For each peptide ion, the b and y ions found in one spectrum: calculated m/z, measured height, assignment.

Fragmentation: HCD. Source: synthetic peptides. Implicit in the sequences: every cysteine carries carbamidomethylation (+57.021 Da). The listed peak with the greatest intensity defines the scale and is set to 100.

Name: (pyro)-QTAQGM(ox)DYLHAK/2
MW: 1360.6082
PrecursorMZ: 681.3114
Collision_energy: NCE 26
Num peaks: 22
147.113 15 y1
218.150 41 y2
284.124 8 b3
355.209 51 y3
412.183 25 b4
447.213 2 y7++
468.293 23 y4
469.204 27 b5
475.724 10 y8++
539.753 27 y9++
575.271 27 y10++
616.240 10 b6
625.795 2 y11++
631.356 23 y5
731.266 16 b7
746.383 32 y6
893.419 16 y7
950.440 100 y8
1007.414 2 b9
1078.499 4 y9
1144.473 21 b10
1215.510 11 b11

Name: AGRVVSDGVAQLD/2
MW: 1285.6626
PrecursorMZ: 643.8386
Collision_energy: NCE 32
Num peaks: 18
134.045 15 y1
247.129 49 y2
285.167 4 b3
371.696 14 b8++
375.187 9 y3
384.235 3 b4
421.230 33 b9++
446.225 3 y4
456.749 22 b10++
483.304 18 b5
520.778 6 b11++
570.336 5 b6
577.320 10 b12++
685.363 31 b7
742.384 55 b8
841.453 100 b9
912.490 72 b10
1040.548 89 b11

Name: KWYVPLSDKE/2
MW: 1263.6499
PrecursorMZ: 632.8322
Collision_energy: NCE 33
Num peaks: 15
148.060 2 y1
276.155 25 y2
315.182 8 b2
391.182 8 y3
478.214 24 y4
559.306 3 b9++
577.313 24 b4
591.298 5 y5
674.366 6 b5
688.351 100 y6
787.420 16 y7
874.482 2 b7
950.483 19 y8
989.509 6 b8
1136.562 10 y9

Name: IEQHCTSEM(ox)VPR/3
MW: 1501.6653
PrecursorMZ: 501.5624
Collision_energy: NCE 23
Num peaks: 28
175.119 2 y1
243.134 28 b2
259.641 6 y4++
272.172 25 y2
324.163 5 y5++
334.645 3 b5++
367.679 5 y6++
371.240 15 y3
385.169 8 b6++
418.203 2 y7++
428.685 7 b7++
493.206 14 b8++
498.218 7 y8++
508.251 4 b4
518.276 33 y4
566.724 29 b9++
616.258 3 b10++
630.777 49 y10++
647.318 22 y5
668.282 2 b5
695.298 100 y11++
734.350 17 y6
769.330 5 b6
835.398 4 y7
856.362 7 b7
985.404 6 b8
995.428 4 y8
1132.440 3 b9

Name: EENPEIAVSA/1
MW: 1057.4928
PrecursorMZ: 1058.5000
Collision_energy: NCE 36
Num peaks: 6
259.092 71 b2
373.135 100 b3
470.188 25 b4
599.231 29 b5
712.315 24 b6
783.352 12 b7

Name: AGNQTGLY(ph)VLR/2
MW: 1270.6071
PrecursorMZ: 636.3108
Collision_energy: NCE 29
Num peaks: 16
129.066 3 b2
175.119 9 y1
243.109 17 b3
288.203 6 y2
371.167 7 b4
387.271 8 y3
400.707 3 y6++
451.231 2 y7++
472.215 8 b5
515.260 4 y8++
572.282 3 y9++
630.301 26 y4
743.385 13 y5
800.407 100 y6
901.454 76 y7
1029.513 2 y8

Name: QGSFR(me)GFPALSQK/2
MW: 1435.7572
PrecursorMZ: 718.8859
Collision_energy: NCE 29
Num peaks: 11
147.113 68 y1
275.171 13 y2
362.203 66 y3
481.746 16 b9++
538.288 27 b10++
643.377 30 y6
794.394 55 b7
962.484 55 b9
1075.568 100 b10
1162.600 59 b11
1290.659 36 b12

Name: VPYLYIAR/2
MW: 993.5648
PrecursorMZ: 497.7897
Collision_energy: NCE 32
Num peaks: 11
175.119 10 y1
197.128 19 b2
246.156 7 y2
359.240 13 y3
360.192 6 b3
448.255 97 y7++
473.276 2 b4
522.303 64 y4
635.388 98 y5
798.451 100 y6
895.504 36 y7

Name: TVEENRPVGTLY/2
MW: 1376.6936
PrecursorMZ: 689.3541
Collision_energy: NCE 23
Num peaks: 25
182.081 32 y1
201.123 76 b2
295.165 58 y2
330.166 17 b3
396.213 4 y3
453.234 14 y4
459.209 8 b4
463.241 3 b8++
491.751 5 b9++
542.275 49 b10++
552.303 1 y5
573.251 3 b5
589.296 29 y10++
598.817 44 b11++
638.830 4 y11++
649.356 30 y6
729.353 35 b6
805.457 9 y7
919.500 21 y8
925.474 39 b8
982.495 12 b9
1048.542 29 y9
1083.543 61 b10
1177.585 100 y10
1196.627 21 b11

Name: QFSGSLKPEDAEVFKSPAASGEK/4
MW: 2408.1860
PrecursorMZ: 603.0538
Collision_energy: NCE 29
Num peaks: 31
147.113 15 y1
276.134 26 b2
330.172 19 y7++
333.177 4 y3
373.688 11 y8++
420.209 7 y4
437.735 11 y9++
491.246 11 y5
511.269 15 y10++
554.605 48 y16+++
555.282 22 b15+++
560.803 15 y11++
562.283 11 y6
584.293 22 b16+++
597.304 19 y17+++
625.325 7 y12++
634.998 4 y18+++
659.336 56 y7
660.843 19 y13++
664.002 22 b19+++
683.016 48 y20+++
712.020 89 b21+++
718.357 19 y14++
746.368 67 y8
761.050 15 y22+++
782.878 11 y15++
831.404 100 y16++
832.420 41 b15++
874.463 11 y9
895.452 7 y17++
1021.531 11 y10

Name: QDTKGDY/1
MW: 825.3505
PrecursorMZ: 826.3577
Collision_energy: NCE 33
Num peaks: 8
244.093 45 b2
345.140 50 b3
473.235 11 b4
482.225 100 y4
530.257 14 b5
583.272 87 y5
645.284 37 b6
698.299 14 y6